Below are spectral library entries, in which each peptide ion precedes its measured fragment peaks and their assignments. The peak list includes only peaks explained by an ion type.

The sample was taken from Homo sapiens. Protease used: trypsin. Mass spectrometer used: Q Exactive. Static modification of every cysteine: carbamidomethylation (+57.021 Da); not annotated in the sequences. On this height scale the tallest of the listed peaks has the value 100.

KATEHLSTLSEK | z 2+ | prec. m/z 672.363
129.103 = 100% "y1-H2O+"
664.351 = 56% "y6+"
147.113 = 53% "y1+"
663.856 = 45% "precursor-NH3++"
363.187 = 43% "y3+"
663.359 = 40% "precursor-H2O++"
608.318 = 34% "y11++"
914.495 = 30% "y8+"
572.794 = 27% "y10++"
777.435 = 27% "y7+"
276.156 = 25% "y2+"
130.086 = 25% "y1-NH3+"
457.753 = 20% "y8++"
258.146 = 13% "y2-H2O+"
567.292 = 12% "b5+"
680.380 = 11% "b6+"
767.411 = 11% "b7+"
1215.612 = 10% "y11+"
1144.579 = 10% "y10+"
301.186 = 8% "b3+"
1197.594 = 8% "b11+"
981.543 = 8% "b9+"
1043.541 = 7% "y9+"
102.056 = 7% "imm E"
ID confidence: very high, 99%

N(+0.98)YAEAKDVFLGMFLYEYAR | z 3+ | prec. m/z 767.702
120.081 = 100% "imm F"
701.325 = 73% "y5+"
814.409 = 42% "y6+"
961.479 = 36% "y7+"
104.053 = 33% "imm M"
136.076 = 25% "imm Y"
538.263 = 23% "y4+"
1149.542 = 23% "y9+"
251.101 = 23% "a2+"
409.219 = 22% "y3+"
1209.576 = 16% "b11+"
175.120 = 16% "y1+"
233.165 = 14% "int(FL-CO)"
1039.470 = 11% "b9+"
279.095 = 11% "b2+"
892.407 = 10% "b8+"
246.156 = 8% "y2+"
1092.513 = 7% "y8+"
261.160 = 7% "int(FL)"
793.337 = 6% "b7+"
550.215 = 6% "b5+"
200.139 = 6% "int(AK)"
350.135 = 5% "b3+"
336.137 = 5% "int(GMF)"
605.290 = 5% "b11++"
1340.605 = 5% "b12+"
479.177 = 5% "b4+"
797.390 = 4% "y6-NH3+"
293.113 = 4% "int(YE)"
ID confidence: very high, 99%